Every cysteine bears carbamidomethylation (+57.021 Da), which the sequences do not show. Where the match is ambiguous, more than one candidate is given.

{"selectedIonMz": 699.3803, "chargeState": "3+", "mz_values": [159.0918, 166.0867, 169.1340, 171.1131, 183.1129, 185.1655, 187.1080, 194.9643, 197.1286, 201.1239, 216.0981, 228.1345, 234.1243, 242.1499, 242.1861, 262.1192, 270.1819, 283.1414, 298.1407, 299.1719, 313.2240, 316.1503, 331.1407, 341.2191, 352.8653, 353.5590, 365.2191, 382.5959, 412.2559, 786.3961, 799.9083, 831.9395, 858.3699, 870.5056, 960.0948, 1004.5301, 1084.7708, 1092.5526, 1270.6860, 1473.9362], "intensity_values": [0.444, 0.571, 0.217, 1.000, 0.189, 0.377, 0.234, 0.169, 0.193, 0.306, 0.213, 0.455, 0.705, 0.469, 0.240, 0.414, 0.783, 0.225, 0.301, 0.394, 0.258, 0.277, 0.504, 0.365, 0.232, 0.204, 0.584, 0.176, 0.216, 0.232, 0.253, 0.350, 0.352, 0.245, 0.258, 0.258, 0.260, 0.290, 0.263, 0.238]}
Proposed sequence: LGVAAVTDVSFKEAETIKAF [0.90]
Chemical formula: C96H154N22O30
Mass error: -0.5 ppm
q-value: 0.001
Protein match: Large ribosomal subunit protein uL10 (rplp-0, Q93572)
Location: 249-268
Precursor neutral mass: 2095.119 Da
Cleavage: one end was not made by the enzyme
Marked peaks:
m/z 171.11: b2+
m/z 270.18: b3+
m/z 365.22: y3+
m/z 166.09: y1+
m/z 242.15: VAA internal
m/z 228.13: GVA internal
m/z 299.17: GVAA internal
m/z 341.22: b4+
m/z 298.14: VTD-H2O internal
m/z 316.15: VTD internal
m/z 313.22: a4+
m/z 242.19: a3+
m/z 412.26: b5+
m/z 183.11: y3++

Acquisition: Taxon: Caenorhabditis elegans. Conditions of this sample: strain: syp-4::ha(ie29); gfp::cosa-1(meIs8); genotype: HA-tagged SYP-4, GFP-tagged COSA-1; material: meiotic nuclei from germline; time: young adult (48 hours after L1); medium: peptone-enriched nematode growth medium with E. coli OP50; treatment: bait: anti-HA antibody (SYP-4::HA); extract: anti-HA immunoprecipitation, in-gel digestion. Digestion of the proteins employed chymotrypsin.